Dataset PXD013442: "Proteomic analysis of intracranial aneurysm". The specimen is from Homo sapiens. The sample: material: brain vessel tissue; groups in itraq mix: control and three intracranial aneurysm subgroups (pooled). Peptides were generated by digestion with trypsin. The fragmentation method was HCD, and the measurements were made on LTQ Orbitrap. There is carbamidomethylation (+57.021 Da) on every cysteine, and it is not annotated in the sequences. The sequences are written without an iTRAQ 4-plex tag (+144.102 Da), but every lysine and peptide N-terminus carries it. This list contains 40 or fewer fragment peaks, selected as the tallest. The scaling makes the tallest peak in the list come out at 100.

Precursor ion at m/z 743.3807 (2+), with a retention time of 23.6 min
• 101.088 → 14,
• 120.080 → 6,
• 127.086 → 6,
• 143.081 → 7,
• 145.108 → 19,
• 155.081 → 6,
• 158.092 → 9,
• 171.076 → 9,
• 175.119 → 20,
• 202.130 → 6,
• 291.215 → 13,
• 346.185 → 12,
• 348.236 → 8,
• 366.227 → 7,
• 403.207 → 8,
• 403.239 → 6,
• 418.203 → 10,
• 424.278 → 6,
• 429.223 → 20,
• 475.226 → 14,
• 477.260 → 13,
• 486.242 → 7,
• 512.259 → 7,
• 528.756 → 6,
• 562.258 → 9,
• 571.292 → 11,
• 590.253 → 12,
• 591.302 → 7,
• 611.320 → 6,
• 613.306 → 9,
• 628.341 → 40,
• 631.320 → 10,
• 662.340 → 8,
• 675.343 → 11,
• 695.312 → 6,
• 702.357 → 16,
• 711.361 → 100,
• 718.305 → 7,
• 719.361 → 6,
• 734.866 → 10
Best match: FGQGGAGPVGGQGPR, probability 90%
Elemental formula: C61[13C]3H100N21[15N]O19 | Calculated monoisotopic mass: 1484.7606 Da | Matched intensity: 19% | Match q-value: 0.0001 | Species: Homo sapiens
What each peak is: {"imm. F": 120.080, "tag ion": 145.108, "y1-NH3": 158.092, "y1": 175.119, "b3": 477.260, "y6": 571.292, "b5": 591.302, "b6": 662.340, "b7": 719.361}